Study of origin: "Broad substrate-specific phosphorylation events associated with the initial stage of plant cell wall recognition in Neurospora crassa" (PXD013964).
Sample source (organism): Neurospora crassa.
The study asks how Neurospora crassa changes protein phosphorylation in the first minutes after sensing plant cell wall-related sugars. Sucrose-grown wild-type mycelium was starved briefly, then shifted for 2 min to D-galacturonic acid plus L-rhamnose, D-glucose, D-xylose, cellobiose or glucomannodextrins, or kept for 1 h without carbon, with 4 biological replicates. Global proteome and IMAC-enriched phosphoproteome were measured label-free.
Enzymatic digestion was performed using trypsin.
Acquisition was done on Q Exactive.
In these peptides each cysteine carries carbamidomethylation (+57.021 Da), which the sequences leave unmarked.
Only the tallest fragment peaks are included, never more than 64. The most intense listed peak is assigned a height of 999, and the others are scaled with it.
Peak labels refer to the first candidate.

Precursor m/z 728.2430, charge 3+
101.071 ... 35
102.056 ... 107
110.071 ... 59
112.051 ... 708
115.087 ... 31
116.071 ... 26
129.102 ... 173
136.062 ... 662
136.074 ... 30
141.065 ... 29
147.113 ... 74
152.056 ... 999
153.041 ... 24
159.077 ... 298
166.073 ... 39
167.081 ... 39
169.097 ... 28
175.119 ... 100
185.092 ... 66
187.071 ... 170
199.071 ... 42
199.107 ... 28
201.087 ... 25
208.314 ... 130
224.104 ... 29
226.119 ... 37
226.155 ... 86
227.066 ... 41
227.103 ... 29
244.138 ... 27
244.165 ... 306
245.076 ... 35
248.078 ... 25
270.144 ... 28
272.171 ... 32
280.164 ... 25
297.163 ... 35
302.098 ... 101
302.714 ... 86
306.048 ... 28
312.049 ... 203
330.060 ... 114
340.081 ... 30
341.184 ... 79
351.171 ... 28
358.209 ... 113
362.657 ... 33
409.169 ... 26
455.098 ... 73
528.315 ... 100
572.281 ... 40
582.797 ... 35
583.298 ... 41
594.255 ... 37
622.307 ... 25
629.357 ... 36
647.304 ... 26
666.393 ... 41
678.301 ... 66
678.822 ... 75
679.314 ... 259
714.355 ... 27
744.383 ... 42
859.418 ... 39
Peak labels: 147.113 y1, 244.165 y2, 358.209 y3, 528.315 y5, 629.357 y6, 744.383 y7, 859.418 y8, 187.071 b2, 302.098 b3, 129.102 y1-18, 226.155 y2-18, 341.184 y3-17, 159.077 a2, 102.056 E immonium
Match: DADAES(ph)DS(ph)EDEDDTGLNPK
ID confidence: very high, 99%
Other candidates: none close
Cleavages seen: 9 of 18 | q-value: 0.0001 | Protein match: RCC1-like domain-containing protein (NCU05513, Q7S6S6) | Position in protein: 277-295 | Residues the ladder does not order: D1-A2, A4-E11, G15-L16